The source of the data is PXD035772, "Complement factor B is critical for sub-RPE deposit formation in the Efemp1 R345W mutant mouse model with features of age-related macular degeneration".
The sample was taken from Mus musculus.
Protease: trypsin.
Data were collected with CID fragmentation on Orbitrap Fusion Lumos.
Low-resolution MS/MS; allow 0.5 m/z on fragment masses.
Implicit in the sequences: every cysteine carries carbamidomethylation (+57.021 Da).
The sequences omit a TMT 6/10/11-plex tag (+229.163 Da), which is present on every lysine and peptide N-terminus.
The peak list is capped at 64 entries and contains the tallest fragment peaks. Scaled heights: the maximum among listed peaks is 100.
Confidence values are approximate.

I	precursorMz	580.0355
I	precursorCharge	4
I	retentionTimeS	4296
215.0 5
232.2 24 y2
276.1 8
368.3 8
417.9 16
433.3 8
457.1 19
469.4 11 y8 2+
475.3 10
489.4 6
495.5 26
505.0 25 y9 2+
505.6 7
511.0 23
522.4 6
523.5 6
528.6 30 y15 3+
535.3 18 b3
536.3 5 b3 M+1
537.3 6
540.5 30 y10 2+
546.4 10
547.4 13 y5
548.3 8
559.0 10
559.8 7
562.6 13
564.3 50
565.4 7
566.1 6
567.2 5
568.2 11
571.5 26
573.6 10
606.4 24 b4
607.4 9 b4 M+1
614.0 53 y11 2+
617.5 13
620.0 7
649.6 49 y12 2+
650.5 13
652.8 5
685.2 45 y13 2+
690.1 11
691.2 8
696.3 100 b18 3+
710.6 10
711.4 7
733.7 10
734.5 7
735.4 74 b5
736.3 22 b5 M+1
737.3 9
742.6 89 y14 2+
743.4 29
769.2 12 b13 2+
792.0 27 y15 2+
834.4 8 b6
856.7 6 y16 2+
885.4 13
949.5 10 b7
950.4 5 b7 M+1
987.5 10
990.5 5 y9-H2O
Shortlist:
* SSMAEVDAAM(+15.99)AARPHSIDGR (0.95)
Mods: oxidation on M10
Bond coverage: 13 of 19
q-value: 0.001
Neutral mass: 2316.113 Da
Peptide ends: one end was not made by the enzyme
Order not shown by the fragments: S1-M3, P14-H15, S16-D18, G19-R20